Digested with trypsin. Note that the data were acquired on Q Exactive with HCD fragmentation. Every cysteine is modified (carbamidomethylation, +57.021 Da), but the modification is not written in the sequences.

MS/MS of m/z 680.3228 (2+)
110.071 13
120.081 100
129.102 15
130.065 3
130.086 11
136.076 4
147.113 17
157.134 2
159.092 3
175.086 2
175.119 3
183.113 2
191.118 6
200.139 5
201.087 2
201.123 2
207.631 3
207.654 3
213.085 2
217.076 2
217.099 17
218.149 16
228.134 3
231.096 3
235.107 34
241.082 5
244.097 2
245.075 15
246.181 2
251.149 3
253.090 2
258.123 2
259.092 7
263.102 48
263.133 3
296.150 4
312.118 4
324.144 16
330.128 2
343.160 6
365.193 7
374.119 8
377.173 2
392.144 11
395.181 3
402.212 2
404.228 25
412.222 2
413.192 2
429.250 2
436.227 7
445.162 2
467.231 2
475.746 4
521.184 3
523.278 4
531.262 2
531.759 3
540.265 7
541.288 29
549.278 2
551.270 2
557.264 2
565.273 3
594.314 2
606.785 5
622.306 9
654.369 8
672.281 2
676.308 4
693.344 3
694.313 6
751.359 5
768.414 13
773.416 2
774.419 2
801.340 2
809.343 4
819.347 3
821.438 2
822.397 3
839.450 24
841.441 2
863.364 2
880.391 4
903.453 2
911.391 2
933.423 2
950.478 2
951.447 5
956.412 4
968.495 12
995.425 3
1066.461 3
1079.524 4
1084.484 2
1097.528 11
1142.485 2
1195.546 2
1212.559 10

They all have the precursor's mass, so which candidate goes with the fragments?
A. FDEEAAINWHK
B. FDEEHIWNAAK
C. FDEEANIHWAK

Result: C, FDEEANIHWAK. Matching b and y ions: 11 for A, 12 for B and 17 for C.

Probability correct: 0.99
Explained peaks: 147.113 (y1); 218.149 (y2); 404.228 (y3); 541.288 (y4); 654.369 (y5); 768.414 (y6); 839.450 (y7); 968.495 (y8); 1097.528 (y9); 1212.559 (y10); 606.785 (y10++); 263.102 (b2); 392.144 (b3); 521.184 (b4); 819.347 (b7); 956.412 (b8); 1142.485 (b9); 129.102 (y1-H2O); 130.086 (y1-NH3); 200.139 (y2-H2O); 201.123 (y2-NH3); 523.278 (y4-H2O); 950.478 (y8-H2O); 475.746 (y8-H2O++); 1079.524 (y9-H2O); 540.265 (y9-H2O++); 1195.546 (y10-NH3); 801.340 (b7-H2O); 235.107 (a2); 201.087 (internal-EA); 228.134 (internal-NI); 231.096 (internal-EE-CO); 241.082 (internal-EE-H2O); 245.075 (internal-DE); 251.149 (internal-IH); 258.123 (internal-WA); 259.092 (internal-EE); 296.150 (internal-HW-CO); 312.118 (internal-EEA-H2O); 324.144 (internal-HW); 330.128 (internal-EEA); 365.193 (internal-NIH); 374.119 (internal-DEE); 395.181 (internal-HWA); 436.227 (internal-ANIH); 551.270 (internal-NIHW); 110.071 (imm. H); 120.081 (imm. F); 159.092 (imm. W)